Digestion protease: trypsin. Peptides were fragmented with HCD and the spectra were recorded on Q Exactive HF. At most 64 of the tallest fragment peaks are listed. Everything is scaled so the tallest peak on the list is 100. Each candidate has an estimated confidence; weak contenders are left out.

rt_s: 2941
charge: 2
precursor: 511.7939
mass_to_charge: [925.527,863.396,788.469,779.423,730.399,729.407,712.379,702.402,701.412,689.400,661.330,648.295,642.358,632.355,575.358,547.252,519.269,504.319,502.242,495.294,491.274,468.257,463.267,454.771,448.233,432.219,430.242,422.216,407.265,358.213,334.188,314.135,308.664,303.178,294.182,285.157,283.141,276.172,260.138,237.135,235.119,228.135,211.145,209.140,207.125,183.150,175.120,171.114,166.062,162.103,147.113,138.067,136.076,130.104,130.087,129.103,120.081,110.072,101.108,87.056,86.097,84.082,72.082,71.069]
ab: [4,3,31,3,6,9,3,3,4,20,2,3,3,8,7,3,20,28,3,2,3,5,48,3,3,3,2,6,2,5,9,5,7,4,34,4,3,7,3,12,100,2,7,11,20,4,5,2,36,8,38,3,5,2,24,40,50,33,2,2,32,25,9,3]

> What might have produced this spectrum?
1) PHVNAPLFK - 99%

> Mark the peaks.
{"y1+ +K": 147.113, "y2+ +F": 294.182, "y3+ +L": 407.265, "y4+ +P": 504.319, "y5+ +A": 575.358, "y6+ +N": 689.400, "y7+ +V": 788.469, "y8+ +H": 925.527, "y8++": 463.267, "b2+ +PH": 235.119, "b3+ +V": 334.188, "b4+ +N": 448.233, "b5+ +A": 519.269, "b5++": 260.138, "b6++ +P": 308.664, "b7+ +L": 729.407, "y1-H2O+": 129.103, "y1-NH3+": 130.087, "y2-H2O+": 276.172, "b5-NH3+": 502.242, "b7-NH3+": 712.379, "a2+": 207.125, "a5+": 491.274, "a7+": 701.412, "internal PL-CO": 183.150, "internal HV-CO": 209.140, "internal PL": 211.145, "internal HV": 237.135, "internal NAP": 283.141, "internal VNA": 285.157, "internal PLF": 358.213, "internal HVNA": 422.216, "immonium V": 72.082, "immonium K-NH3": 84.082, "immonium L/I": 86.097, "immonium N": 87.056, "immonium K": 101.108, "immonium H": 110.072, "immonium F": 120.081, "y1-H2O+ M+1": 130.104}